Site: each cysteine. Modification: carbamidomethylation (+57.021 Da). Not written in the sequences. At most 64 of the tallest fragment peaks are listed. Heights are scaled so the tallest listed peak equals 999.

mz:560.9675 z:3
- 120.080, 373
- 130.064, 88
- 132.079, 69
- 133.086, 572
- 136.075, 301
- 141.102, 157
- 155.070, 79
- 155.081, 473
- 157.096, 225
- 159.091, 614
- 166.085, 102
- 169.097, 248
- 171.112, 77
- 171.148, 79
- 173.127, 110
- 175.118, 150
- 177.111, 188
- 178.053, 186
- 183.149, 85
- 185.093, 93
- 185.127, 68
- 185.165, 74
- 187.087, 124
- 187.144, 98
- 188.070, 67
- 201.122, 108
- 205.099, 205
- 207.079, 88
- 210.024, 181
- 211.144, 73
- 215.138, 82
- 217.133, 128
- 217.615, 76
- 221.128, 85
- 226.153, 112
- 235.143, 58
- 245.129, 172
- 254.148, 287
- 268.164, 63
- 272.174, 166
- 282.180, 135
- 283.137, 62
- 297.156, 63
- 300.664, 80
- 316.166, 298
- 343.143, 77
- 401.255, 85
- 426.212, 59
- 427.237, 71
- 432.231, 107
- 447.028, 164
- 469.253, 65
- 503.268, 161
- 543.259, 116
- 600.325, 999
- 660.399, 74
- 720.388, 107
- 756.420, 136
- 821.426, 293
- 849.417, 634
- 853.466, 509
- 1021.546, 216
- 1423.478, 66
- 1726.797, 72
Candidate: TMAGVSLPAPGVPAWAR (0.90)
Calculated mass: 1679.8817 Da
Matched intensity: 34%
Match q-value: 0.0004
Protein: Male-enhanced antigen 1 (Mea1, Q64327)
Protein positions: 133-149
Observed mass: 1679.881 Da
Order not shown by the fragments: T1-L7, P8-A9, G11-V12, W15-A16
Fragment assignments: 175.118 y1, 432.231 y3, 503.268 y4, 600.325 y5, 300.664 y5^2, 756.420 y7, 853.466 y8, 427.237 y8^2, 1021.546 y10, 343.143 b4-H2O, 205.099 a2, 254.148 int(PGV), 268.164 int(VPA), 282.180 int(LPA), 426.212 int(PAWA), 159.091 imm(W)

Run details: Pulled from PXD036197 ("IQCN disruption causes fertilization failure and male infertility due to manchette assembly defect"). Biological source: Mus musculus. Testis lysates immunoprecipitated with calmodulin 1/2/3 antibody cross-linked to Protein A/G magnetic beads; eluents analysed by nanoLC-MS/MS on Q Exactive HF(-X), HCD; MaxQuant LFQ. Sample details: strain: C57BL/6J; material: testis; time: 8 weeks of age; extract: calmodulin immunoprecipitation eluate. The digest was prepared with trypsin. Note that the instrument was Q Exactive HF. Processing: isotope clusters collapsed and converted to charge 1; other peaks left as measured.